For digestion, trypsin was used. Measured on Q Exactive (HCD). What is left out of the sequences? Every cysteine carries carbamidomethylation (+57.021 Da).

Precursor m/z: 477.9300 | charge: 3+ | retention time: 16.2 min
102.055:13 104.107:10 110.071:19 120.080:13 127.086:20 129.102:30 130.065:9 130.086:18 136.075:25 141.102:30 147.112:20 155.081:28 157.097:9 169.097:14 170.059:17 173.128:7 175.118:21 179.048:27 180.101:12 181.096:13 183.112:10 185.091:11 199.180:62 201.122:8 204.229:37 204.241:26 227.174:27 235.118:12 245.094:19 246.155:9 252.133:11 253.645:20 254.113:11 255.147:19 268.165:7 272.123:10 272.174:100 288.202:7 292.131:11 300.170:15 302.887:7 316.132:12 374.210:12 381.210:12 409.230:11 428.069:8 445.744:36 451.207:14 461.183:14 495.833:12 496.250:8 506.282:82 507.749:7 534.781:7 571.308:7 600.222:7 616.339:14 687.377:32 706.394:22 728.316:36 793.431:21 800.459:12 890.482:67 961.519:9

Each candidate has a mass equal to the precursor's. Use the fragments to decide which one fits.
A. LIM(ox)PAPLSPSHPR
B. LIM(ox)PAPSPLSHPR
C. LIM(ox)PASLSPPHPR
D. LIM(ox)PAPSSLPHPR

The peptide is LIM(ox)PAPSSLPHPR (D).

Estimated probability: 0.99
Interpreted peaks: immonium H (110.071), internal PA-CO (141.102), internal PS-CO (157.097), internal PA (169.097), internal SL-CO (173.128), y1+ (175.118), internal SL-H2O (183.112), internal PS (185.091), a2+ (199.180), internal SL (201.122), b2+ (227.174), internal PH (235.118), internal M(ox)P (245.094), y4++ (253.645), internal PSS-H2O (254.113), y2-NH3+ (255.147), internal PSS (272.123), y2+ (272.174), internal M(ox)PA (316.132), b3+ (374.210), y3+ (409.230), y8++ (445.744), y4+ (506.282), y6+ (706.394), y7+ (793.431), y8+ (890.482), y9+ (961.519)